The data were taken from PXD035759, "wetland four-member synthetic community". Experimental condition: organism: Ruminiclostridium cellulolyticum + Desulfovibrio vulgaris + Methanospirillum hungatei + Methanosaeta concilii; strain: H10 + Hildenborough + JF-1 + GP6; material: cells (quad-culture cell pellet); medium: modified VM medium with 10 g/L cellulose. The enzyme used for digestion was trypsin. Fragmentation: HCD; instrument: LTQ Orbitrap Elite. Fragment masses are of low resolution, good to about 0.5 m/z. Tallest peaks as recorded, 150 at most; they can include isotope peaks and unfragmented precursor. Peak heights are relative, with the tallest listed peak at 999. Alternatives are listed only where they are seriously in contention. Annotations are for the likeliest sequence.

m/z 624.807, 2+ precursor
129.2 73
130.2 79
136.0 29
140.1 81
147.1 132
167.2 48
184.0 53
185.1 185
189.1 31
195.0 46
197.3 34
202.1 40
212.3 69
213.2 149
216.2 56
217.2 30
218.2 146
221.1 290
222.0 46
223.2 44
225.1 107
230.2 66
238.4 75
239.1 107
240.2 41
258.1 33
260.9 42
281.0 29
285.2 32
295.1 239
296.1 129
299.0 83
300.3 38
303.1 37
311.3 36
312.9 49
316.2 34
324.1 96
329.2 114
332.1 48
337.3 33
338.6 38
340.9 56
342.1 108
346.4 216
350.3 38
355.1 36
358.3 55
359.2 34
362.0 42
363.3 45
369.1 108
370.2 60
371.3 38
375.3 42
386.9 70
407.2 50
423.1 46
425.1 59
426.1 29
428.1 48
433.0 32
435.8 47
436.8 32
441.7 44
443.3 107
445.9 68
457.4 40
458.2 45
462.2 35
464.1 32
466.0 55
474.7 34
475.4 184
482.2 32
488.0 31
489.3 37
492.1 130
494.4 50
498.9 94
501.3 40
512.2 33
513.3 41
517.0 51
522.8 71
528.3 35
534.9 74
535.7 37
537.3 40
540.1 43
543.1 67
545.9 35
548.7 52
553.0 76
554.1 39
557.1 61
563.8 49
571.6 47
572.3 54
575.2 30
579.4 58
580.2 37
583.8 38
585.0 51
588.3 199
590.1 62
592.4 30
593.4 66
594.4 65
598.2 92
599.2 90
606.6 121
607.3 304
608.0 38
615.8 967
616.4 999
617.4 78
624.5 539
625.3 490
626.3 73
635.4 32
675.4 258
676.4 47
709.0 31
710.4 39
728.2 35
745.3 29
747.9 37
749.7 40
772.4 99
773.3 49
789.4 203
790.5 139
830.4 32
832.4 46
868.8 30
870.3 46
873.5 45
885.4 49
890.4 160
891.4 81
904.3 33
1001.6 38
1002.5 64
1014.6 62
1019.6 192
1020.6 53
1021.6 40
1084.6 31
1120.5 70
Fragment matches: y1 at 147.1 | y2 at 218.2 | y3 at 346.4 | y4 at 475.4 | y5 at 588.3 | y6 at 675.4 | y7 at 789.4 | y8 at 890.4 | y9 at 1019.6 | b2 at 230.2 | y4-NH3 at 458.2 | y7-NH3 at 772.4 | y9-NH3 at 1002.5 | b2-NH3 at 213.2 | b3-NH3 at 342.1 | b4-NH3 at 443.3 | b8-H2O at 885.4 | a2 at 202.1 | y3-NH3 or y6-H2O^2 at 329.2 | parent-H2O^2 at 615.8 | y6 iso1 at 676.4 | y7-NH3 iso1 at 773.3 | y8 iso1 at 891.4 | y9 iso1 at 1020.6
What it could be:
#1 QTETNSLEQAK [0.99]
Monoisotopic mass: 1247.5994 Da | Cleavages seen: 9 of 10 | Observed mass: 1247.599 Da